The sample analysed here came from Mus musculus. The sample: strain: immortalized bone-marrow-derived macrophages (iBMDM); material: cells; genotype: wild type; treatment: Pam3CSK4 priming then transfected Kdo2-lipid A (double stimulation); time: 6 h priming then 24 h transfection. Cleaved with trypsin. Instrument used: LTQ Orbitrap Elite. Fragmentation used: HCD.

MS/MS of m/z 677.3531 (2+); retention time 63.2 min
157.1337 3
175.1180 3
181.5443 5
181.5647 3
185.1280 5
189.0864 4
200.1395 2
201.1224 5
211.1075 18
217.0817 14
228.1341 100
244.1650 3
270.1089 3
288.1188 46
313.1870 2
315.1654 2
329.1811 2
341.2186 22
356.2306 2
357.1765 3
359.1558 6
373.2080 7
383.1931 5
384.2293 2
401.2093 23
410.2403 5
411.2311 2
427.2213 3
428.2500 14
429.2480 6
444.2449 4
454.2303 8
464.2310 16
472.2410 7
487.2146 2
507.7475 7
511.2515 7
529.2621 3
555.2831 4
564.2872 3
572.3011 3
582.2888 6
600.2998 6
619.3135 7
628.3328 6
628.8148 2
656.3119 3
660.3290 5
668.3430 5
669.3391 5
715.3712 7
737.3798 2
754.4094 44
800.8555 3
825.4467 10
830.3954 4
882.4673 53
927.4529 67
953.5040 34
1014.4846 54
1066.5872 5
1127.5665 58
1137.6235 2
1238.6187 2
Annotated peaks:
- a2, 189.0864
- b2, 217.0817
- y2, 244.1650
- b3-H2O, 270.1089
- b3, 288.1188
- internal ALAG, 313.1870
- b4-H2O, 383.1931
- y4, 429.2480
- a5, 444.2449
- b5-H2O, 454.2303
- b5, 472.2410
- b6-H2O, 511.2515
- b6, 529.2621
- a7, 572.3011
- b7-H2O, 582.2888
- b7, 600.2998
- precursor-H2O^2+, 668.3430
- y7-NH3, 737.3798
- y7, 754.4094
- y8, 825.4467
- y9, 882.4673
- y10, 953.5040
- y11, 1066.5872
- y12, 1137.6235
First choice: SEALAGAPLDNAPK (0.99)
Modifications: none | Formula: C58H96N16O21 | Precursor error: -1.4 ppm | Share of listed intensity explained: 36% | Bond coverage: 8 of 13 | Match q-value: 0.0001 | Observed mass: 1352.692 Da | Order not fixed by the main ion series: S1-E2, P8-D10, N11-A12, P13-K14
Apparently also in the isolation window: VQISPDSGGLPER (2+), giving y1 175.1180, b2 228.1341, b3 341.2186, b4 428.2500, y7 715.3712, y8 830.3954, y9 927.4529, y10 1014.4846, y11 1127.5665